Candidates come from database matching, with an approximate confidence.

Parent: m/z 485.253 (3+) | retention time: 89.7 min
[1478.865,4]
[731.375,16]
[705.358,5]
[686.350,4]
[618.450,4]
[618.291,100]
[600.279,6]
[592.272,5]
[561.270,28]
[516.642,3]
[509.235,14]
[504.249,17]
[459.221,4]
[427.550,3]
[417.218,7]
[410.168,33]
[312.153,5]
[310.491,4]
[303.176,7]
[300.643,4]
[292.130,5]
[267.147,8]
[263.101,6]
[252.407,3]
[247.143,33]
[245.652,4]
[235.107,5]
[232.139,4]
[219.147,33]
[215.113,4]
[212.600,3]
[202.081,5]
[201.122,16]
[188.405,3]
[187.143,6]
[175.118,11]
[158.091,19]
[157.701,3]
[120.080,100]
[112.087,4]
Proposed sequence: VFFDITIGGSNAGR
Confidence in the match: very strong
PTMs: none; Elemental formula: C65H100N18O20; Theoretical neutral mass: 1452.7361 Da; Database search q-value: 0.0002; Observed mass: 1452.737 Da; Order not fixed by the main ion series: V1-F2, F3-D4, I5-T6
Interpreted peaks: Imm-R-NH3 112.087, Imm-F 120.080, y1-NH3+ 158.091, y1+ 175.118, internal SN 202.081, y2-NH3+ 215.113, a2+ 219.147, y2+ 232.139, internal FD-CO 235.107, b2+ 247.143, internal FD 263.101, y7-H2O++ 300.643, y3+ 303.176, internal FFD 410.168, y4+ 417.218, y5+ 504.249, b4+ 509.235, y6+ 561.270, y7-H2O+ 600.279, y7+ 618.291, b6-H2O+ 705.358, y8+ 731.375

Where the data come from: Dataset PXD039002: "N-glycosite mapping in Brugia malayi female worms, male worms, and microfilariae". Organism: Brugia malayi. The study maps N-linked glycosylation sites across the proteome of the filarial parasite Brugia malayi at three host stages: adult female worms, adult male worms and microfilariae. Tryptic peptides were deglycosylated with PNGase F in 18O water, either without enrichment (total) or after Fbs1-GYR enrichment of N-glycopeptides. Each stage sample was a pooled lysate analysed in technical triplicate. Sample details: material: whole worms; time: adult female; treatment: PNGase F deglycosylation in 18O water; extract: total tryptic peptides (no enrichment). Enzyme: trypsin. Fragment spectra were generated by HCD and measured on Q Exactive.